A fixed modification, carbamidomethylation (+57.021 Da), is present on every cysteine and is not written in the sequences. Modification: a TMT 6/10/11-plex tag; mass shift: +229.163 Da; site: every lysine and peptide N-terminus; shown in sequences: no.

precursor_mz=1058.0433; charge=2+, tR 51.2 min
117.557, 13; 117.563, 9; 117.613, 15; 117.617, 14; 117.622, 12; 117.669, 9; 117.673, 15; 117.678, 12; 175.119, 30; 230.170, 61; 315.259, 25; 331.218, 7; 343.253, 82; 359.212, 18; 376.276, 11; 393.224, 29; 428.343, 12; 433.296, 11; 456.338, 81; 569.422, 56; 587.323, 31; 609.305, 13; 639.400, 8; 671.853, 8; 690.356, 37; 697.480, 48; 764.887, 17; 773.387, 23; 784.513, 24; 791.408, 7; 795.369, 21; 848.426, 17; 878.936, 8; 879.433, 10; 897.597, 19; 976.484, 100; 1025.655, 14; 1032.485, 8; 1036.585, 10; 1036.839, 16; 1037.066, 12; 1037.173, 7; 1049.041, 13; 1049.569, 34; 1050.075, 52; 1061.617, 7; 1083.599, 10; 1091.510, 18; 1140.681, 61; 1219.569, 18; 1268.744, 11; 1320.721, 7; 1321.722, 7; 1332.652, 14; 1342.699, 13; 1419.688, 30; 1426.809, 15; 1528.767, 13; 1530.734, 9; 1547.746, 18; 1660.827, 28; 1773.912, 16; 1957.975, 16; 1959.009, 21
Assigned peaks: none
Interpretation: unknown
Neutral mass: 2114.072 Da

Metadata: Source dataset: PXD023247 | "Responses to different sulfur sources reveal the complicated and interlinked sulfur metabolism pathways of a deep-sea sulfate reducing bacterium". Biological source: Oceanidesulfovibrio marinus. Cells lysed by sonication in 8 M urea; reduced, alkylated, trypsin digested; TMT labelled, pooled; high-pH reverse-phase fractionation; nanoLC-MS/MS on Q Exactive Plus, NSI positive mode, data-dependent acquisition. The sample: run type: fraction series; strain: CS1; material: cells. Protein digestion was performed with trypsin. The instrument was Q Exactive Plus, and the fragmentation method was HCD.